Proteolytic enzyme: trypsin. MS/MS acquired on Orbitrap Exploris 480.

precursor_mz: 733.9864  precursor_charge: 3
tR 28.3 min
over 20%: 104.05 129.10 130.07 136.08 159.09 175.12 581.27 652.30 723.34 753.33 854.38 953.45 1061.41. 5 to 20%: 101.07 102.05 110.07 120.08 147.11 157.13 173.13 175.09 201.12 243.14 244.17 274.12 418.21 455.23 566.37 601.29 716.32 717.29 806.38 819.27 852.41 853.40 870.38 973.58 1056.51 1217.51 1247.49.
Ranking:
#1 KNPDGSW(diox)EDWVMAAYQDR [80%]
Observed mass: 2198.937 Da
Ions assigned:
- 175.12: y1
- 418.21: y3
- 581.27: y4
- 652.30: y5
- 723.34: y6
- 854.38: y7
- 953.45: y8
- 243.14: b2
- 455.23: b4
- 1061.41: b9
- 1247.49: b10
- 274.12: internal-MAA
- 101.07: imm. Q
- 102.05: imm. E
- 104.05: imm. M
- 136.08: imm. Y
- 159.09: imm. W